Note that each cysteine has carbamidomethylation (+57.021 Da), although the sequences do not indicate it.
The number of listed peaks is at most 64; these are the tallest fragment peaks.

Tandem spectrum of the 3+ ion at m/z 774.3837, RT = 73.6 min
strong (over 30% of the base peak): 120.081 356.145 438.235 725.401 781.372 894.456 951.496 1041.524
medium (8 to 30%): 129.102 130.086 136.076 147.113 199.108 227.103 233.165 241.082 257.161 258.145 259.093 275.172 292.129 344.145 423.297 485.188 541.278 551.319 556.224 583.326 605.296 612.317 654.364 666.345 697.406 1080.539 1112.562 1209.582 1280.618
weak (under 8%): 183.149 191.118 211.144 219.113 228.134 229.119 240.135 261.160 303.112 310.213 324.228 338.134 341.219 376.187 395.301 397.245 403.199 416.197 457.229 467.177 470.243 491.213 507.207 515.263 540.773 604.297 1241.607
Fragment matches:
147.113  y1 +K
275.172  y2 +Q
438.235  y3 +Y
551.319  y4 +L
666.345  y5 +D
781.372  y6 +D
894.456  y7 +L
1041.524  y8 +F
1112.562  y9 +A
1241.607  y10 +E
211.144  b2 +LP
324.228  b3 +L
423.297  b4 +V
583.326  b5 +C
654.364  b6 +A
725.401  b7 +A
951.496  b9 +PE
1080.539  b10 +E
1209.582  b11 +E
1280.618  b12 +A
129.102  y1-H2O
130.086  y1-NH3
257.161  y2-H2O
258.145  y2-NH3
183.149  a2
395.301  a4
697.406  a7
191.118  internal AF-CO
199.108  internal PE-CO
219.113  internal AF
227.103  internal PE
229.119  internal LD
233.165  internal FL-CO
240.135  internal AAP
241.082  internal EE-H2O
259.093  internal EE
261.160  internal FL
292.129  internal YQ
303.112  internal CAA
310.213  internal PLV
338.134  internal PEE-H2O
344.145  internal LDD
356.145  internal PEE
376.187  internal FLD
457.229  internal LDDL
470.243  internal PLVC
485.188  internal PEEE
491.213  internal FLDD
507.207  internal DDLY
541.278  internal PLVCA
556.224  internal PEEEA
612.317  internal PLVCAA
120.081  Imm-F
136.076  Imm-Y
Top candidate: LPLVCAAPEEEAFLDDLYQK - 0.98
PTMs: only the fixed ones
Calculated mass: 2320.1297 Da
Precursor error: -0.2 ppm
Intensity explained: 95%
Backbone bonds with an ion: 17 of 19
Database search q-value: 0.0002
Observed mass: 2320.129 Da
Residues whose order the peaks leave open: L1-P2, P8-E9

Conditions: Digestion protease: trypsin. Fragmentation was carried out by HCD, with Orbitrap Exploris 480 as the instrument.